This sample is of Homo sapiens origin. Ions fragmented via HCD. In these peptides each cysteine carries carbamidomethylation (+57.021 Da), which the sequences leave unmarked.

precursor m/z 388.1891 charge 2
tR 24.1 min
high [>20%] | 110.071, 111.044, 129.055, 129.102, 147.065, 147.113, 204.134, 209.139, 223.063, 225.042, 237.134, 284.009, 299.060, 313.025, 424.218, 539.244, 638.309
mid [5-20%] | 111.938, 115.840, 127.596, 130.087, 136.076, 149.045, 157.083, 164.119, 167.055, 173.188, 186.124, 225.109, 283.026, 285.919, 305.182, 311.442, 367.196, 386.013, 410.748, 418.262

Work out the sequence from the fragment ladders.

For precursor m/z 388.1891 and charge 2+: neutral mass 774.364 Da.

y ladder, read from the C-terminal end, beginning with water plus a proton (19.018):
y1 147.113: +128.095 = K
y2 204.134: +57.021 = G
y3 367.196: +163.062 = Y
y4 424.218: +57.022 = G
y5 539.244: +115.026 = tentatively D
y6 638.309: +99.065 = V
MH+ exceeds the last y ion by 137.06, corresponding to H

Result: HV[gap 115.026]GYGK, incomplete where a mass is shown.

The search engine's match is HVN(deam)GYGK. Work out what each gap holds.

115.026: N(deam), 115.027 by calculation
Whole peptide: calculated 774.366 Da, measured 774.364.

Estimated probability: 99%
Assignments:
110.071 Imm-H
129.102 y(1)-18
130.087 y(1)-17
136.076 Imm-Y
147.113 y(1)
186.124 y(2)-18
204.134 y(2)
209.139 a(2)
237.134 b(2)
367.196 y(3)
424.218 y(4)
539.244 y(5)
638.309 y(6)